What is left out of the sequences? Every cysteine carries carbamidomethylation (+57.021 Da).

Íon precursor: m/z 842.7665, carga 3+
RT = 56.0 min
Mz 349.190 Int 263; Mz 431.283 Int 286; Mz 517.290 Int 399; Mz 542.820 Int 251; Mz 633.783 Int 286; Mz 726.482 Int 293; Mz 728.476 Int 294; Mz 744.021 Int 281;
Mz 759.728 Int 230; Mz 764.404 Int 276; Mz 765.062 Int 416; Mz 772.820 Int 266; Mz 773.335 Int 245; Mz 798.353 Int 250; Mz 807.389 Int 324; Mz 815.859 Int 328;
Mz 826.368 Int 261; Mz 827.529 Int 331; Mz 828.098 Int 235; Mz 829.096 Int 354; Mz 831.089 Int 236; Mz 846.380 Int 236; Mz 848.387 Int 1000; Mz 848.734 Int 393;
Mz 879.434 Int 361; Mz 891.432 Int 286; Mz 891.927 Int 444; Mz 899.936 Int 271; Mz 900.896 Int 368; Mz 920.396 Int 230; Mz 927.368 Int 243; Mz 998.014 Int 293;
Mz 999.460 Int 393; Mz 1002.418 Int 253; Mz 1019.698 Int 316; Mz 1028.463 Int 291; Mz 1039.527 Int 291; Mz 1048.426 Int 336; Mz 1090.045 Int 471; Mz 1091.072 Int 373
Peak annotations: 542.820 y9++ | 726.482 y6 | 827.529 y7 | 900.896 b16++ | 1039.527 y18++ | 1090.045 y19++
Peptide candidates:
1. AYITDGGLNHVWDQETPVVLKK[Carbamyl] (0.30)
2. AYITDGGLNHVWDQETPVVLK[Carbamyl]K (0.05)
The peaks do not settle the modification site.
Measured neutral mass: 2525.278 Da

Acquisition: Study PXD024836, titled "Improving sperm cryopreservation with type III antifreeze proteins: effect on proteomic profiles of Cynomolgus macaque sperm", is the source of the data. Protein digestion was performed with trypsin. Instrument of acquisition: timsTOF Pro.